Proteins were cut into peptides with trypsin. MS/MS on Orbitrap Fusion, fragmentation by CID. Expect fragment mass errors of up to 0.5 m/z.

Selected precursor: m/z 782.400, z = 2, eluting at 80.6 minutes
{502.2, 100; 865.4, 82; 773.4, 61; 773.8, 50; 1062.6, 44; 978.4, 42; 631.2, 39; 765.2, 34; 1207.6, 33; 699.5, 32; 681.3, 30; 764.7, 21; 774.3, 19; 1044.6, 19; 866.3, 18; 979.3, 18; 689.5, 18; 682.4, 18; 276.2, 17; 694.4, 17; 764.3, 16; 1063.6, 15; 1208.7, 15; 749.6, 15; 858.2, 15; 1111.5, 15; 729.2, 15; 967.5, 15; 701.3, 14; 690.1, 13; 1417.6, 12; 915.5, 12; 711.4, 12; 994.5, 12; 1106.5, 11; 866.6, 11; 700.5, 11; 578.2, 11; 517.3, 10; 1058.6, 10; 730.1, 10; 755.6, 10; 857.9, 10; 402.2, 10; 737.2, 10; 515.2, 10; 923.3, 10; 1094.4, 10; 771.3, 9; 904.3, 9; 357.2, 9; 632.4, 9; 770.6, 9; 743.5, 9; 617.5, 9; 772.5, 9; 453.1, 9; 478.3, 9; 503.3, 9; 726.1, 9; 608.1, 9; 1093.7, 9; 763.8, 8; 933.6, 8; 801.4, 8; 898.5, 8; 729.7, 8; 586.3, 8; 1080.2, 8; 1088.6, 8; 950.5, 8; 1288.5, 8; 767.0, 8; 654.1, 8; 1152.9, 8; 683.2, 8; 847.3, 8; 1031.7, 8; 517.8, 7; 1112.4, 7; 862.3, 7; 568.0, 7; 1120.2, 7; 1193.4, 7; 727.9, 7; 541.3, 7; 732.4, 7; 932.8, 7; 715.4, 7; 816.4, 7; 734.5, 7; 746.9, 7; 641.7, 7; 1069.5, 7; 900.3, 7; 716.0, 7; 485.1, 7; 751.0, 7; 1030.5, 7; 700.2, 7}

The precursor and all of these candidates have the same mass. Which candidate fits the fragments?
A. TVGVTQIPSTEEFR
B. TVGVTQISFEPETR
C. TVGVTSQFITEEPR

(B)
A count of matched b and y ions gives 10 for A, 15 for B and 7 for C.

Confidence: 99%
Ions assigned: y(2) = 276.2, y(4) = 502.2, y(5) = 631.2, y(7) = 865.4, y(8) = 978.4, y(9) = 1106.5, y(10) = 1207.6, b(4) = 357.2, b(6) = 586.3, b(7) = 699.5, b(9) = 933.6, b(10) = 1062.6, y(7)-H2O = 847.3, y(9)-H2O = 1088.6, b(7)-H2O = 681.3, b(9)-H2O = 915.5, b(10)-H2O = 1044.6, precursor-H2O++ = 773.4, y(4) iso1 = 503.3, y(5) iso1 = 632.4, y(7) iso1 = 866.3, y(8) iso1 = 979.3, b(10) iso1 = 1063.6, y(10) iso1 = 1208.7